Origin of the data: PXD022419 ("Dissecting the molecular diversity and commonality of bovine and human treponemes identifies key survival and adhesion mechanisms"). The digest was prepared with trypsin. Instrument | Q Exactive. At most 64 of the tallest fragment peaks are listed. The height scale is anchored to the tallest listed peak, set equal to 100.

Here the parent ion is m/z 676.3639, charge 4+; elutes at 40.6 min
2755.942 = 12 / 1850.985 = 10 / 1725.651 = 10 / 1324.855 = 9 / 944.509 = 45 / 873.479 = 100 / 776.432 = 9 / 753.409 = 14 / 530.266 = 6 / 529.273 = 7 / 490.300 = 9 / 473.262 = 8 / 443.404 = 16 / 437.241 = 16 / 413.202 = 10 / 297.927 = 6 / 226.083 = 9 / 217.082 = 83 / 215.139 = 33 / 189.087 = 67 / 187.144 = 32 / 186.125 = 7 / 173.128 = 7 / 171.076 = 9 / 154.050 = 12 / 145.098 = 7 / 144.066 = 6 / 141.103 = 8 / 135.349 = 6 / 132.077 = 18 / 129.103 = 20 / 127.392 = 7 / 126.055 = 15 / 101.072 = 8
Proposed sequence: SELTLEAGKSEQLTATVAPTNATNKK
Confidence in the match: 0.60
Competing matches: none
Annotation:
490.300 y_4
776.432 y_7 +TNA
873.479 y_8 +P
437.241 y_8(2+)
944.509 y_9 +A
217.082 b_2 +SE
129.103 y_1-H2O
473.262 y_4-NH3
413.202 b_4-H2O
189.087 a_2
186.125 internal GK
187.144 internal LT-CO
215.139 internal LT
101.072 Q immonium